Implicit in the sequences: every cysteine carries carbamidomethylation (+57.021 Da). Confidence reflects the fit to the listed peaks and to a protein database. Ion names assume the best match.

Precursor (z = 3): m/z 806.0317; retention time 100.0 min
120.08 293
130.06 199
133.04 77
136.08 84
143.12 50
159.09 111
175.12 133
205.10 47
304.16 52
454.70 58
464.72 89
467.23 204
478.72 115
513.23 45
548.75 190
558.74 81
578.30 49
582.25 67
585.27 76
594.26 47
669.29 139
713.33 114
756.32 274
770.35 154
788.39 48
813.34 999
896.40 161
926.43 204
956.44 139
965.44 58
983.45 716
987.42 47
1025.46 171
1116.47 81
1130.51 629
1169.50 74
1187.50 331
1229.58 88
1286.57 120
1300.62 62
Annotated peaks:
120.08 immonium F
133.04 immonium C(cam)
136.08 immonium Y
159.09 immonium W
175.12 y1
205.10 int(FG)
304.16 y2
467.23 y3
582.25 y4
585.27 b6
669.29 y5
713.33 b7
756.32 y6
770.35 b8
813.34 y7
926.43 y8
956.44 b9
965.44 y9-H2O
983.45 y9
1116.47 b10
1130.51 y10
1187.50 b11
1229.58 y11
1286.57 b12
1300.62 y12
Ranking:
- TPSPAMQGWCAVFGLGSSDYER, 0.98
Modifications: only the fixed ones
Precursor mass error: +4.5 ppm
Bond coverage: 16 of 21
Species: Toxoplasma gondii
Measured neutral mass: 2415.073 Da

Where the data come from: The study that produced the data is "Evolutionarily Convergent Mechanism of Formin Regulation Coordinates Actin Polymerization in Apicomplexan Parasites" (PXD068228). Species of origin: Toxoplasma gondii ME49. Recorded for this sample: strain: ME49; extract: in-gel tryptic digest. Proteins were digested with trypsin. The instrument was Orbitrap Eclipse.